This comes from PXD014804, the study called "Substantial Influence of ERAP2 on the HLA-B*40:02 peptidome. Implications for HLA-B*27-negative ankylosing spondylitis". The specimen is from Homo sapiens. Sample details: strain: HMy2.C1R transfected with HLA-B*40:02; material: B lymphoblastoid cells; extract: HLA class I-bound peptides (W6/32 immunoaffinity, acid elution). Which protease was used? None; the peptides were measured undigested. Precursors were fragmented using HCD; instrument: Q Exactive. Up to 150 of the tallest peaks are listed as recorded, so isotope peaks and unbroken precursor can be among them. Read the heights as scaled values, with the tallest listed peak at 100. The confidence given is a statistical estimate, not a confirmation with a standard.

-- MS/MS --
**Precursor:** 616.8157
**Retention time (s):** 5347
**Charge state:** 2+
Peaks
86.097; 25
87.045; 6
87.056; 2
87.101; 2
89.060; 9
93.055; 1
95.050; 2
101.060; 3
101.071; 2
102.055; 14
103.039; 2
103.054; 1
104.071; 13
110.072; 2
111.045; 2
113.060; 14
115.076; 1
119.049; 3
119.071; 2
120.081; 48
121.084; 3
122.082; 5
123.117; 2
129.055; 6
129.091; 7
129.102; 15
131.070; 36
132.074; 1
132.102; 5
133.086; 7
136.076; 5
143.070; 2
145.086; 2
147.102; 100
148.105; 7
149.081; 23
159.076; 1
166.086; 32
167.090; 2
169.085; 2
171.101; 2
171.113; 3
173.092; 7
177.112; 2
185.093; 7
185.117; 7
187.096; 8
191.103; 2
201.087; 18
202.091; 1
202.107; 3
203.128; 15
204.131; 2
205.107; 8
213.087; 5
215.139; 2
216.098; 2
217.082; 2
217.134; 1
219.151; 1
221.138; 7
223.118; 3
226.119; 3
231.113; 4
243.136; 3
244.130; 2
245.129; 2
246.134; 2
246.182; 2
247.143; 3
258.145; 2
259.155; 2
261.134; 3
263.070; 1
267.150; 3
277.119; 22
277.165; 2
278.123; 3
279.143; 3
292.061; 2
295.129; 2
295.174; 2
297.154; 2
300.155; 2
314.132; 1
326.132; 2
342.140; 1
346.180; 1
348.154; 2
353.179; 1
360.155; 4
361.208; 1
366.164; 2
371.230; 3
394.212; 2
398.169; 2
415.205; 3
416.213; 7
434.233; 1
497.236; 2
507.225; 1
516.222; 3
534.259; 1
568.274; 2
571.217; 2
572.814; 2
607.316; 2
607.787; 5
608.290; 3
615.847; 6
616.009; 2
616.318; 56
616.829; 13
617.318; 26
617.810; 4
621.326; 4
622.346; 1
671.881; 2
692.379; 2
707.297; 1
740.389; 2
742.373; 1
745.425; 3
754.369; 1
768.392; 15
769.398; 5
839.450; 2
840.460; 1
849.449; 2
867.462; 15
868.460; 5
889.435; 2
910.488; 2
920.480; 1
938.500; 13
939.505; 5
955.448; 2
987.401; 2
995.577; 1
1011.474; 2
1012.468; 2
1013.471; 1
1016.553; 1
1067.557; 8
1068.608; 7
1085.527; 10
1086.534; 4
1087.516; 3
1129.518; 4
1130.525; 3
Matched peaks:
86.097,imm L/I
87.101,imm L/I isotope
102.055,imm E
120.081,imm F
121.084,imm F isotope
136.076,imm Y
166.086,y1
167.090,y1 isotope
258.145,b2
277.119,y2-H2O
278.123,y2-H2O isotope
295.129,y2
300.155,int(VAE)
348.154,y3-H2O
366.164,y3
371.230,b3
398.169,int(SYF)
434.233,b7^2
497.236,int(SYFV)
621.326,b5
768.392,b6
769.398,b6 isotope
849.449,b7-H2O
867.462,b7
868.460,b7 isotope
938.500,b8
939.505,b8 isotope
Candidate sequences:
#1 KEISYFVAEF - near certain, 99%
Modifications: none
Formula: C60H85N11O17
Monoisotopic mass: 1231.6125 Da
Mass error: +3.5 ppm
Matched intensity: 27%
Protein: Bcl-2-related protein A1 (BCL2A1, Q16548)